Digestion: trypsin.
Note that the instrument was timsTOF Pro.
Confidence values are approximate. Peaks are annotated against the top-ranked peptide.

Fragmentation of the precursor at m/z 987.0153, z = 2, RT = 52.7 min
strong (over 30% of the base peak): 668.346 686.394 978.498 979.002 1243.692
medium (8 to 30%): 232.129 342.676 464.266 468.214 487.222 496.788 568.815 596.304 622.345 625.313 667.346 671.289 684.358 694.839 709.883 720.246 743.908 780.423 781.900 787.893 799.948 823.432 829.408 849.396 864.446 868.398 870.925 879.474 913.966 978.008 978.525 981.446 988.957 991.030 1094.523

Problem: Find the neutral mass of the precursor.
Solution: That works out to 1972.016 Da: (m/z − 1.00728) × 2.

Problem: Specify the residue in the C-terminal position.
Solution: The residue is lysine (K).

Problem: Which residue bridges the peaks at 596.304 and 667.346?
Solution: The residue matching the gap of 71.042 is alanine (A), residue mass 71.037.

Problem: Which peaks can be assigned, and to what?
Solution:
596.304: y5+
667.346: y6+
780.423: y7+
496.788: y9++
1243.692: y11+
622.345: y11++
686.394: y12++
743.908: y13++
487.222: b4+
981.446: b8+
1094.523: b9+
913.966: b16++
849.396: b7-H2O+
787.893: b14-H2O++
978.008: precursor-H2O++
978.498: precursor-NH3++
464.266: internal HNLV

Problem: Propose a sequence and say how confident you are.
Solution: (pyro)-QFVEDKHNLVLAQSYAK (0.99)

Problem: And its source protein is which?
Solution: Aspartate aminotransferase (EDS130_LOCUS20877, A0A814QF44, Adineta ricciae), residues 289 to 305 (shared; other genes: 2).

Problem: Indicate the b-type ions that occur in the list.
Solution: b4, b8, b9 and b16.

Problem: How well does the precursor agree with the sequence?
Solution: By calculation the m/z is 987.0100, which means an error of +5.4 ppm.